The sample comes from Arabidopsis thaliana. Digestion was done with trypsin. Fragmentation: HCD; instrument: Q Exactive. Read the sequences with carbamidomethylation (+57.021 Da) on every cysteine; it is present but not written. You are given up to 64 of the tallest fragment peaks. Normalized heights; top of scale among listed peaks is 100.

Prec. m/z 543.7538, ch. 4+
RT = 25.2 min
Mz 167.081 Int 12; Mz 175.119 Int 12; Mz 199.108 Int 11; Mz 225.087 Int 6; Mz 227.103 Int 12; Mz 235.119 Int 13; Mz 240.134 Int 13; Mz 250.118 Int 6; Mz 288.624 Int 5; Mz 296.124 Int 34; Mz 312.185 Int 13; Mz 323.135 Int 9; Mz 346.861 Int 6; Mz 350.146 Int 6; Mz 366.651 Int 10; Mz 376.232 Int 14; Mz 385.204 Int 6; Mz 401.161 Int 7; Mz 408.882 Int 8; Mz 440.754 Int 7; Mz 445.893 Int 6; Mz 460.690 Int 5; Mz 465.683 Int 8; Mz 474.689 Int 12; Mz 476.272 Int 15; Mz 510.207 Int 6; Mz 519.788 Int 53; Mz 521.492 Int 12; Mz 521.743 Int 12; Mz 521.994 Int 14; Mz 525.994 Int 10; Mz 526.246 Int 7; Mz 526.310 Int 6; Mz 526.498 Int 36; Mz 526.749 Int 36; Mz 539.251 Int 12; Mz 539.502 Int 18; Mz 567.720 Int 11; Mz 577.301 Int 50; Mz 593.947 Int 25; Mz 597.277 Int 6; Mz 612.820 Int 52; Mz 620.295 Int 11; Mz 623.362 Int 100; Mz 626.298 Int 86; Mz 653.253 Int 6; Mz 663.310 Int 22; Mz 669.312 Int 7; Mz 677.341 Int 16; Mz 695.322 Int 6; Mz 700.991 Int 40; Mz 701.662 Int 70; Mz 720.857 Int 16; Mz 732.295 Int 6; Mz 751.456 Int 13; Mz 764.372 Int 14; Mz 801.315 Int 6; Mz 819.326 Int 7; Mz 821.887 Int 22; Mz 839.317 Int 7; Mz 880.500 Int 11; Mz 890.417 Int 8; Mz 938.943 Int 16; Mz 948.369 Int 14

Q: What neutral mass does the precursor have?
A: In daltons, 2170.986, from (m/z − 1.00728) × 4.

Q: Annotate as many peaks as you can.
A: 623.36 = y5, 626.30 = y17^3+, 701.66 = y19^3+, 519.79 = y9^2+, 612.82 = y11^2+, 577.30 = y10^2+, 526.50 = y19^4+, 526.75 = y19^4+ iso1, 296.12 = b3, 593.95 = y16^3+, 821.89 = y15^2+, 539.50 = parent-17^4+, 938.94 = y17^2+, 720.86 = y13^2+, 677.34 = y12^2+, 476.27 = y8^2+, 948.37 = b9, 376.23 = y6^2+, 764.37 = y14^2+, 751.46 = y6, 235.12 = internal PH, 312.19 = y5^2+, 227.10 = internal PE, 167.08 = b2, 539.25 = parent-18^4+, 175.12 = y1, 474.69 = b9^2+, 567.72 = b11^2+, 880.50 = y7, 199.11 = internal PT, 366.65 = b7^2+, 323.14 = b6^2+, 408.88 = y11^3+, 890.42 = y16^2+, 465.68 = b9-18^2+, 819.33 = b8, 440.75 = y7^2+, 401.16 = b8-18^2+, 669.31 = y18^3+, 653.25 = internal PHDSSE, 801.32 = b8-18, 510.21 = b10^2+, 346.86 = y9^3+, 526.31 = y4, 385.20 = y10^3+, 732.30 = b7, 350.15 = internal PHD

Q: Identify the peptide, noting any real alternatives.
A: S[Dehydrated]PEPHDSSEADSAEKPTHIR
P(correct): 0.85
Other candidates: something unlisted, probability 0.15